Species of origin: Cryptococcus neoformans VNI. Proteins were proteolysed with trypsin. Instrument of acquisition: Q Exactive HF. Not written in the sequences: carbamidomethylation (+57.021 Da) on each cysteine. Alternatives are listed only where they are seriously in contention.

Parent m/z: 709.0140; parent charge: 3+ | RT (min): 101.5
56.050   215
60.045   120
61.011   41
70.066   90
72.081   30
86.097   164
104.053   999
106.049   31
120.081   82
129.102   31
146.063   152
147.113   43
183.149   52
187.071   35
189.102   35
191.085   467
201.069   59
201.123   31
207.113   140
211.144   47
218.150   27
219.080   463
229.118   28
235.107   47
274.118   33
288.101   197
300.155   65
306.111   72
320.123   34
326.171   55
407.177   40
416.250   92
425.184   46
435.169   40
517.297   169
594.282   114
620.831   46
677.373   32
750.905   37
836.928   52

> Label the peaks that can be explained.
mz,ion
147.11,y1 +K
218.15,y2 +A
416.25,y4 +PT
517.30,y5 +T
620.83,y12^2
677.37,y13^2 +I
750.91,y14^2 +F
836.93,y16^2 +GD
219.08,b2 +MS
306.11,b3 +S
129.10,y1-H2O
201.12,y2-NH3
201.07,b2-H2O
288.10,b3-H2O
435.17,b4-H2O
191.09,a2
207.11,internal-SF-CO
235.11,internal-SF
300.16,internal-TPT
320.12,internal-FGD
60.05,imm. S
70.07,imm. P
72.08,imm. V
86.10,imm. L/I
104.05,imm. M
120.08,imm. F

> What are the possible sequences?
MSSFGDFIALSHTVDTPTAK (99%)

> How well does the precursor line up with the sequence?
The theoretical value, m/z 709.0139, yields a relative error of +0.2 ppm.

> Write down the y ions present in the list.
y1, y2, y4, y5, y12, y13, y14 and y16.